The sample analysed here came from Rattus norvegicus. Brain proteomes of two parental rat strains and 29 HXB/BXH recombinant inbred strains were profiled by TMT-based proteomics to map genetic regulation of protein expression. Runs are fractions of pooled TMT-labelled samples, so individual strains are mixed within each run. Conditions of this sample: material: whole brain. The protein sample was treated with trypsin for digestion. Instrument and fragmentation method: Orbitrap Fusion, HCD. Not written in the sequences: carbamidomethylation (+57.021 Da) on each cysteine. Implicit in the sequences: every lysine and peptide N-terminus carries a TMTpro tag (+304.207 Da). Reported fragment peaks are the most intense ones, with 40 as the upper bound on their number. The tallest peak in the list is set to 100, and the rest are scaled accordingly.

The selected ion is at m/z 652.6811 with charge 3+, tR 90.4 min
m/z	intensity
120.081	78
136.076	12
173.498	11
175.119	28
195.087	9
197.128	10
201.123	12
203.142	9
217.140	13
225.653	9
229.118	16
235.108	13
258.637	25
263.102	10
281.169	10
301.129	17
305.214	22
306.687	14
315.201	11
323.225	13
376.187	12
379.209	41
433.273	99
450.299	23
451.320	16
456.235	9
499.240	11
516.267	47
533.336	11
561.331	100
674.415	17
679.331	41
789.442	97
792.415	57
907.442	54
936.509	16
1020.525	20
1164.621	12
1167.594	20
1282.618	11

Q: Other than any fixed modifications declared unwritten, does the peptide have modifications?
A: No, there is none to report.

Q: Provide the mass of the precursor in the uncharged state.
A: Evaluating 3 × (m/z − 1.00728) gives 1955.021 Da.

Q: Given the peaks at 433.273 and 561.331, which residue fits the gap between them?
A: The gap equals 128.058 and corresponds to glutamine (Q), which has a residue mass of 128.059.

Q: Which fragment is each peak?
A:
- 120.081: imm F
- 136.076: imm Y
- 175.119: y1
- 195.087: int(HG)
- 201.123: int(ID-28)
- 229.118: int(ID)
- 235.108: int(DF-28)
- 258.637: y4(2+)
- 263.102: int(DF)
- 301.129: int(YH)
- 305.214: whole tag
- 376.187: int(IDF)
- 379.209: y3
- 433.273: b1
- 499.240: y4-17
- 516.267: y4
- 533.336: a2
- 561.331: b2
- 674.415: b3
- 679.331: y5
- 789.442: b4
- 792.415: y6
- 907.442: y7
- 936.509: b5
- 1020.525: y8
- 1164.621: b7
- 1167.594: y9
- 1282.618: y10

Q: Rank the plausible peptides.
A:
1. QQIDFLDIYHGFR	99%